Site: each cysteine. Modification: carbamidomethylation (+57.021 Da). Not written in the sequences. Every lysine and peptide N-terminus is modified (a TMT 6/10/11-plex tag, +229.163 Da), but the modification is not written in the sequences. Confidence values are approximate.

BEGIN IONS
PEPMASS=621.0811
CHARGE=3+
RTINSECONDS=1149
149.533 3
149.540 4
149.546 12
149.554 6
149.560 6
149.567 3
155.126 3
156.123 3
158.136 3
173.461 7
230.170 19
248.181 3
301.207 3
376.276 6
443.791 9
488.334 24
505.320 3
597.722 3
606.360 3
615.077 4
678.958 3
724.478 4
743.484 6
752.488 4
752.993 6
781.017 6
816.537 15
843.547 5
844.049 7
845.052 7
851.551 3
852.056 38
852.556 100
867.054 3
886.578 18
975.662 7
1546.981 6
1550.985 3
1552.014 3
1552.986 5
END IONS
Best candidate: ALKDKIEK
Probability correct: 70%
Competing matches: AIKDKIEK - 30%
The sequence fits with Ile and with Leu.
Precursor neutral mass: 1860.221 Da
Assigned peaks (top candidate):
488.334 → y4++
230.170 → intact tag
886.578 → b4
443.791 → b4++
975.662 → y4
781.017 → y7++
376.276 → y1
743.484 → b7++
615.077 → parent-H2O+++
724.478 → y6++
301.207 → b1
678.958 → b6++
505.320 → y2

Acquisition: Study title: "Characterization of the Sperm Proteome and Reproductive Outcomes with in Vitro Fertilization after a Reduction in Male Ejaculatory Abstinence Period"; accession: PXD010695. The specimen is from Homo sapiens. Experimental condition: material: sperm from semen; clinical group: normal. Digestion: trypsin. Instrument: Orbitrap Fusion, HCD.